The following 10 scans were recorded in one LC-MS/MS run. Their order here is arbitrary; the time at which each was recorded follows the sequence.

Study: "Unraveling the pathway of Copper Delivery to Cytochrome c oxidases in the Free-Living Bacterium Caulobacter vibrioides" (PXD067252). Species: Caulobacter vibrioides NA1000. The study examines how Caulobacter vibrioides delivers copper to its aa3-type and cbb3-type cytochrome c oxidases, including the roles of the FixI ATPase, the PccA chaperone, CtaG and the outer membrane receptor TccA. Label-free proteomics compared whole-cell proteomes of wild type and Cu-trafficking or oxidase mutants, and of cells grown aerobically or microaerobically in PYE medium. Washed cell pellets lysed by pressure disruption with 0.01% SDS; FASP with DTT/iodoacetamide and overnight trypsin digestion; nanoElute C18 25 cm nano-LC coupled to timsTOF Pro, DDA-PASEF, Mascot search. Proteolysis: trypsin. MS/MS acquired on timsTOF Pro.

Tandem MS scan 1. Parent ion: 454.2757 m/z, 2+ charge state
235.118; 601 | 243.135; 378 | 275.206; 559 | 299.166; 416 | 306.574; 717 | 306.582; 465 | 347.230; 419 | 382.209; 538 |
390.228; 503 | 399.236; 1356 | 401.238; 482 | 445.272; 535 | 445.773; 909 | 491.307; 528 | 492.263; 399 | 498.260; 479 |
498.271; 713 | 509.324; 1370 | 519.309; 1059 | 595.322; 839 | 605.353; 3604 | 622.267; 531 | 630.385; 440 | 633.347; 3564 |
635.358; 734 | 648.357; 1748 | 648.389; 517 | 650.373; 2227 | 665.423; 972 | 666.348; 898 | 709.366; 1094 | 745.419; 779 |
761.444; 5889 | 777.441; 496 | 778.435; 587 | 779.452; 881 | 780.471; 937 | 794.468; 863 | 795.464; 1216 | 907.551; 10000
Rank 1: IERPHKK
Confidence in the match: secure, 99%
Fragment assignments:
b2 243.135
y2 275.206
b3-NH3 382.209
b3 399.236
precursor-H2O^2 445.272
y4-H2O 491.307
y4 509.324
a5 605.353
b5 633.347
y5-NH3 648.389
y5 665.423
b6 761.444
y6-NH3 777.441
y6 794.468
precursor 907.551
RT: 15.6 min

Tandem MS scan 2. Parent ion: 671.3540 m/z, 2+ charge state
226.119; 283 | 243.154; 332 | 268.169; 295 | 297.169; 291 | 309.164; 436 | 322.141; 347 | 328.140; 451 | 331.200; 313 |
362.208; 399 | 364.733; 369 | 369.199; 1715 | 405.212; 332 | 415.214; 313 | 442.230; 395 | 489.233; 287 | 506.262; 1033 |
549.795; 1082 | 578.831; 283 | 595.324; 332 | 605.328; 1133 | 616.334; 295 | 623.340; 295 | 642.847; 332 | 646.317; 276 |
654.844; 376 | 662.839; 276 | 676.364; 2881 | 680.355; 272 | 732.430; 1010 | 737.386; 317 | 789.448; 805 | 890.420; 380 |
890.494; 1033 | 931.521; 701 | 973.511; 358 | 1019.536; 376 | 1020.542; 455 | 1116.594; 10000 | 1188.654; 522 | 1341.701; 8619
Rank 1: GPAPETIAVHGHR
Confidence in the match: secure, 99%
Fragment assignments:
b3 226.119
y3 369.199
y4-NH3 489.233
y4 506.262
y10-H2O^2 549.795
y5 605.328
y12^2 642.847
precursor-NH3^2 662.839
y6 676.364
b8 737.386
y7 789.448
y8 890.494
b10 973.511
y9 1019.536
y9 M+1 1020.542
y10 1116.594
precursor 1341.701
RT: 32.6 min

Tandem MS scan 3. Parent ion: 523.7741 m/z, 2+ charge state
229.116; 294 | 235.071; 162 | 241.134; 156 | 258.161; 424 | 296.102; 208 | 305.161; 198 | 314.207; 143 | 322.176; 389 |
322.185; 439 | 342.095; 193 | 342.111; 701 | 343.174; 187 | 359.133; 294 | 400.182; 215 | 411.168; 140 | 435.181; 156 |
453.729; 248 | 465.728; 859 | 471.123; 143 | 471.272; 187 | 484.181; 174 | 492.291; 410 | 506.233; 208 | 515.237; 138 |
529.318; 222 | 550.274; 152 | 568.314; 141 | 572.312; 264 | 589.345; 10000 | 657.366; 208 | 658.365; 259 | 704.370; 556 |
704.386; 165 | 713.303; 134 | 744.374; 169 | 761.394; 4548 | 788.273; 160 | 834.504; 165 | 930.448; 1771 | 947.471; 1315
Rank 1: VWGDPGIFR
Confidence in the match: secure, 99%
Fragment assignments:
a2 258.161
y2-NH3 305.161
y2 322.185
b3 343.174
internal WGD 359.133
y8-NH3^2 465.728
y4 492.291
y5-NH3 572.312
y5 589.345
y6 704.370
y7-NH3 744.374
y7 761.394
y8-NH3 930.448
y8 947.471
RT: 37.9 min

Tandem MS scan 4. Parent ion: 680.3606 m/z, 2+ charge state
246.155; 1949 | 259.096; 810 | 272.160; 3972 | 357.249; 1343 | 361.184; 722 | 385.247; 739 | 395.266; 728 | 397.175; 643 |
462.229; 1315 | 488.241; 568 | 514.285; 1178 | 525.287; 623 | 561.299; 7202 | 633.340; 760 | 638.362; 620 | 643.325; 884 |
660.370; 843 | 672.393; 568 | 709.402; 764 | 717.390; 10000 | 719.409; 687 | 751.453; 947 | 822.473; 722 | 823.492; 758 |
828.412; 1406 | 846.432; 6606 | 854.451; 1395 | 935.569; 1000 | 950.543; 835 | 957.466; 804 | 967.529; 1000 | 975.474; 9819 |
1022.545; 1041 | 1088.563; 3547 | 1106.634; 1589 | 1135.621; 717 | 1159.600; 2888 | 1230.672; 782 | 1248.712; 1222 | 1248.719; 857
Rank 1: SLAIEEGVVTDAR
Confidence in the match: secure, 99%
Fragment assignments:
y2 246.155
b3 272.160
a4 357.249
y3 361.184
b4 385.247
y4 462.229
y9^2 488.241
b5 514.285
y5 561.299
b6 643.325
y6 660.370
y7 717.390
y8-H2O 828.412
y8 846.432
y9-H2O 957.466
y9 975.474
y10 1088.563
y11 1159.600
RT: 33.5 min

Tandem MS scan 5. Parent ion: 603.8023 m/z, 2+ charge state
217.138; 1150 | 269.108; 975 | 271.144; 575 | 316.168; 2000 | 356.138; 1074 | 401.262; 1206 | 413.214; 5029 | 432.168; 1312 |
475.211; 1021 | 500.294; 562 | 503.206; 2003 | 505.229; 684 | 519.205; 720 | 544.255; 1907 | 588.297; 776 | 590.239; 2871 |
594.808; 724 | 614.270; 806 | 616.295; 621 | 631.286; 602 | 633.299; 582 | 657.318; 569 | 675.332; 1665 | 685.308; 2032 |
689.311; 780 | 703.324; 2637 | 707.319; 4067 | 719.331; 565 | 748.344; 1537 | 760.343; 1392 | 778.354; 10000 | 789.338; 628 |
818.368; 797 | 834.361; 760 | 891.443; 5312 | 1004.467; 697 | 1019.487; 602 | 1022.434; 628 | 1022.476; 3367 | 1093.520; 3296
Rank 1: IAMIAYMHSLG
Confidence in the match: secure, 99%
Fragment assignments:
internal MH 269.108
b3 316.168
internal MHS 356.138
y4 413.214
internal YMH 432.168
b5 500.294
internal AYMH 503.206
internal YMHS 519.205
y5 544.255
precursor-H2O^2 594.808
y6-H2O 689.311
y6 707.319
y7-H2O 760.343
y7 778.354
y8 891.443
y9-H2O 1004.467
y9 1022.476
y10 1093.520
RT: 39.8 min

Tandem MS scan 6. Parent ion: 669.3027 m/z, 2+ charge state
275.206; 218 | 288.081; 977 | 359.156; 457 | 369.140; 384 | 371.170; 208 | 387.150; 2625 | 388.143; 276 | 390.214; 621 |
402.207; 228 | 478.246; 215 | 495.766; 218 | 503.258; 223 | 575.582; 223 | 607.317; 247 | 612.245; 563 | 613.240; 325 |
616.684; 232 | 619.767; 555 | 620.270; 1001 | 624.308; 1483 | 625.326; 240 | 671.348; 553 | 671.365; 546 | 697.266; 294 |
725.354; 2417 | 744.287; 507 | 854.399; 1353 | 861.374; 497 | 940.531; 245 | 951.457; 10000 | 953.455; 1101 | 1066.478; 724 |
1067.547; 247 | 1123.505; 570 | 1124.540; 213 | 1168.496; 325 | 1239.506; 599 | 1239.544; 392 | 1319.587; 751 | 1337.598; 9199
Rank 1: VN[+0.9840]GDPETFSSQR
Confidence in the match: secure, 99%
Fragment assignments:
internal N[+0.9840]GD 288.081
a4 359.156
b4-H2O 369.140
b4 387.150
y3 390.214
b6 613.240
y11^2 619.767
y5 624.308
b7-NH3 697.266
y6 725.354
y7 854.399
b8 861.374
y8 951.457
y9 1066.478
y10 1123.505
precursor 1337.598
RT: 21.1 min

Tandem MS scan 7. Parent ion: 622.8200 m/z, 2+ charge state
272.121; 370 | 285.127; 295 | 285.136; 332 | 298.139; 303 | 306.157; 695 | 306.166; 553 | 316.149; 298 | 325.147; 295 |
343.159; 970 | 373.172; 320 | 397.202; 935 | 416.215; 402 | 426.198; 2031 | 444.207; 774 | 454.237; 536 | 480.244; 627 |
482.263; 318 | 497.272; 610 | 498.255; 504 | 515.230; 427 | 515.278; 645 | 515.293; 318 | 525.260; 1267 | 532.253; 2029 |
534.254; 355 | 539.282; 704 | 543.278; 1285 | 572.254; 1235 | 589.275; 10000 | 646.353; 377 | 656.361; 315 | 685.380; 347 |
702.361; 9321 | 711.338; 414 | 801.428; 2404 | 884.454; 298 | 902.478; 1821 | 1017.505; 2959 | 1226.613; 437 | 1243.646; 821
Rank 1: AGVDTVLGPEMR
Confidence in the match: secure, 99%
Fragment assignments:
internal VDT-H2O 298.139
y2 306.157
internal VDT 316.149
b4-H2O 325.147
b4 343.159
internal GVDT 373.172
a5 416.215
b5-H2O 426.198
b5 444.207
y4-NH3 515.230
a6 515.278
b6-H2O 525.260
y4 532.253
b6 543.278
y5-NH3 572.254
y5 589.275
b7 656.361
y6 702.361
y7 801.428
y8-H2O 884.454
y8 902.478
y9 1017.505
RT: 34.1 min

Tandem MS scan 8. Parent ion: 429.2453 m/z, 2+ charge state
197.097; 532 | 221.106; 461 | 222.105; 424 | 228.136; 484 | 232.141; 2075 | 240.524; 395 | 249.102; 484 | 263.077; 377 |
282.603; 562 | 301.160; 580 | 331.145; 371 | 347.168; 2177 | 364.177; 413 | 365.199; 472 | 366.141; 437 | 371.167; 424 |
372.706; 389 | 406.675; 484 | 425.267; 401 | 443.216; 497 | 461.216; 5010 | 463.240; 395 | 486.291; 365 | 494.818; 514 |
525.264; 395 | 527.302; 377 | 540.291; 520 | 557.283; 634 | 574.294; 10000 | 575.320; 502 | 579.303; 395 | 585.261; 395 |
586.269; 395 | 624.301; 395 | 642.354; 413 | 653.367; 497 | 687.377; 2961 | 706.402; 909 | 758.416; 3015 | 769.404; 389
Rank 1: VAILNN[+0.9840]GR
Confidence in the match: secure, 99%
Fragment assignments:
internal LN 228.136
y2 232.141
y3 347.168
y5 574.294
y6 687.377
y7 758.416
RT: 24.3 min

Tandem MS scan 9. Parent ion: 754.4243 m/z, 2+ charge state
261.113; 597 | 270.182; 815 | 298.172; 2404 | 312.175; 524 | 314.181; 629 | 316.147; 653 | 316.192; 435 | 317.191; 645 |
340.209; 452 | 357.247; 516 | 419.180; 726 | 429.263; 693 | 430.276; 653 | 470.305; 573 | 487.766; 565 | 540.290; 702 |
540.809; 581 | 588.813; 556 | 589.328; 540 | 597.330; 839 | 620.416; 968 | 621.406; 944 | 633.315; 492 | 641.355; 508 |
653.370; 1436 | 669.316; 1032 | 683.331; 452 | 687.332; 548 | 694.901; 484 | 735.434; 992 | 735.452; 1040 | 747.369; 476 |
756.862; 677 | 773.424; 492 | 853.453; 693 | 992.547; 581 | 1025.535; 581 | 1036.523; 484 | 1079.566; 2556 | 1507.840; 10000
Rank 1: TTLLSEQN[+0.9840]KVVFK
Confidence in the match: probable, 90%
Fragment assignments:
b3-H2O 298.172
b3 316.192
b4 429.263
y8-H2O^2 487.766
y9^2 540.290
y5 620.416
y11^2 653.370
y12-H2O^2 694.901
y6 735.434
y8 992.547
y9 1079.566
precursor 1507.840
RT: 32.7 min

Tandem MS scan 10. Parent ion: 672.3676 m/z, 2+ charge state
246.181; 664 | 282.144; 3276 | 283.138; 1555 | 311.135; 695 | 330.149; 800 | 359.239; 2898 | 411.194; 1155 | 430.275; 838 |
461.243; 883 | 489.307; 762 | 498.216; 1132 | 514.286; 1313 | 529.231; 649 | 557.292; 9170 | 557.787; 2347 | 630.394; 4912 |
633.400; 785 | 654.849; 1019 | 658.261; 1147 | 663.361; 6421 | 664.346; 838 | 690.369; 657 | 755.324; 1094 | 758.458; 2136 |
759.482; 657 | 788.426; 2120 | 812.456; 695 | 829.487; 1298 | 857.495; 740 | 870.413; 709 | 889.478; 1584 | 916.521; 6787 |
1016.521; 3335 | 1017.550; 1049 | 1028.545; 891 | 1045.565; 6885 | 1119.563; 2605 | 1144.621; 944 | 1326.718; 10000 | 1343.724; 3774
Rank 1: QAVQ[+0.9840]SAQSLALAR
Confidence in the match: secure, 99%
Fragment assignments:
b3-NH3 282.144
y3 359.239
b4-NH3 411.194
y4 430.275
b5-NH3 498.216
y10-H2O^2 514.286
y6 630.394
precursor-H2O^2 663.361
y7 758.458
y8-NH3 812.456
y8 829.487
y9 916.521
y10-NH3 1028.545
y10 1045.565
y11 1144.621
precursor 1343.724
RT: 29.0 min